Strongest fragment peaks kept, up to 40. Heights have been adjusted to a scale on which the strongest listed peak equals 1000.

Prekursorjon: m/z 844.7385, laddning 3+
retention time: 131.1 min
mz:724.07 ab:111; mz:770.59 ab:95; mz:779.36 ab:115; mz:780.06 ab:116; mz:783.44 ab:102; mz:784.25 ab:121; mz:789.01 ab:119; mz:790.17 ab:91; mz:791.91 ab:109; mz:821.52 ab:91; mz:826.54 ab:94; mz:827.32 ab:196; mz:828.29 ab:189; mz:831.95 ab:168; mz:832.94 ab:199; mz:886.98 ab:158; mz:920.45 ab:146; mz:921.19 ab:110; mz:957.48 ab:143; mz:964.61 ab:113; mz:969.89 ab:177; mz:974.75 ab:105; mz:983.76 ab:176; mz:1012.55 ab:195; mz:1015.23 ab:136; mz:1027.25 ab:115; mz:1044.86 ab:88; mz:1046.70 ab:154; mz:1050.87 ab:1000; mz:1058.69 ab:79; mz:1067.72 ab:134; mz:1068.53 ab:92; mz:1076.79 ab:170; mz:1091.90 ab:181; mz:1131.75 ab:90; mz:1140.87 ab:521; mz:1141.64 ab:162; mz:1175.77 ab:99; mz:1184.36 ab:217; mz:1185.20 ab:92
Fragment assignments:
1140.87 b21++
1184.36 b22++
1012.55 b9-H2O+
983.76 b18++
1076.79 b20++
831.95 b15++
957.48 y9+
1015.23 y19++
1027.25 b19++
964.61 y18++
724.07 b13++
783.44 y7+
Call: DFQITPKTVSN[+0.9840]LTESSSESVQSF [strong, 85%]
Molecular formula: C109H170N26O43 | Theoretical neutral mass: 2531.1915 Da | Precursor mass error: +0.9 ppm | Bonds covered: 11 of 22 | Organism: Homo sapiens | Stretches of unproven order: D1-I4, P6-T13, S17-E18

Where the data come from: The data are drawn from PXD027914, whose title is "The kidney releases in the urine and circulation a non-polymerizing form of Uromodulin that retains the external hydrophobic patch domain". Species of origin: Homo sapiens. Experimental condition: method: Orbitrap Fusion Lumos, chymotrypsin digest, CID. Digestion was done with chymotrypsin. MS2 fragmentation method: CID. Expect fragment mass errors of up to 0.5 m/z.